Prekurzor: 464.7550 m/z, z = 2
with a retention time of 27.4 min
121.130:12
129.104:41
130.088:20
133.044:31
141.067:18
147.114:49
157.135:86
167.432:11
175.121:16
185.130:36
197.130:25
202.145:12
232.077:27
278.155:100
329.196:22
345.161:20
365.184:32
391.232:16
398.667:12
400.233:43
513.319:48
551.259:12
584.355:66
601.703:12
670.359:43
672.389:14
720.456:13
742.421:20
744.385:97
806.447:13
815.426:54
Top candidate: LAC(cam)ALAGPR - 99%
Modified residues: carbamidomethylation on C3; Chemical formula: C39H69N13O11S; Theoretical neutral mass: 927.4960 Da; Explained intensity: 54%; Bonds covered: 7 of 8; Taxon: Trichoplusia ni; Precursor neutral mass: 927.495 Da; Residues the ladder does not order: G7-P8
Annotation: 744.385 = y7, 157.135 = a2, 584.355 = y6, 815.426 = y8, 513.319 = y5, 400.233 = y4, 185.130 = b2, 133.044 = imm. C(cam), 232.077 = internal AC(cam), 329.196 = y3, 345.161 = b3, 175.121 = y1

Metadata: Sample origin: Trichoplusia ni. Sample details: strain: High Five cells; material: purified recombinant human UBR4/KCMF1/CALM1 complex with copurified insect proteins; extract: HisTrap affinity and size-exclusion purification. The proteins were cleaved with trypsin. Recorded with HCD fragmentation (instrument: Orbitrap Exploris 480).